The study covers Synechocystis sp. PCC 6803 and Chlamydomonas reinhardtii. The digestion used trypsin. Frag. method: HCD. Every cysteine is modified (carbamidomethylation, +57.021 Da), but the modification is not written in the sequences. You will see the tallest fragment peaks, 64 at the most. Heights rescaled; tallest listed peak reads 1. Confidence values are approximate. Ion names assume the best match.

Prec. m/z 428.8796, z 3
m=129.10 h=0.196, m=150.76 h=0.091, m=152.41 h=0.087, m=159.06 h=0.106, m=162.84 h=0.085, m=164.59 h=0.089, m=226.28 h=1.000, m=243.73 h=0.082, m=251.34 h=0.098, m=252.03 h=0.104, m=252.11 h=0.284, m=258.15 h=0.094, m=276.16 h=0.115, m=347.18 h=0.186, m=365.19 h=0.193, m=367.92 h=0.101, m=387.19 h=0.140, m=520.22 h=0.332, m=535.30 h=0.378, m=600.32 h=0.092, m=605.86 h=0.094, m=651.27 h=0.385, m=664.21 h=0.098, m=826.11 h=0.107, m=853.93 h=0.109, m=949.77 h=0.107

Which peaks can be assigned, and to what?
mz,ion
276.16,y2
520.22,y4
651.27,y5
252.11,b2
365.19,b3
535.30,b5
129.10,y1-H2O
258.15,y2-H2O
387.19,y3-H2O
347.18,b3-H2O

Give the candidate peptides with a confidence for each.
HNLLGVMDEEK
Confidence: 99%

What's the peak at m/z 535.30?
You are looking at b5 at m/z 535.30, which corresponds to the first 5 residues (HNLLG), charge 1+.

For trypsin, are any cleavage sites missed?
No site was missed.

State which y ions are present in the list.
y2, y4 and y5.

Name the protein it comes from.
formate C-acetyltransferase (pfl, Q1RS83, Chlamydomonas reinhardtii), residues 302 to 312 (not unique: other genes encoding it, 1).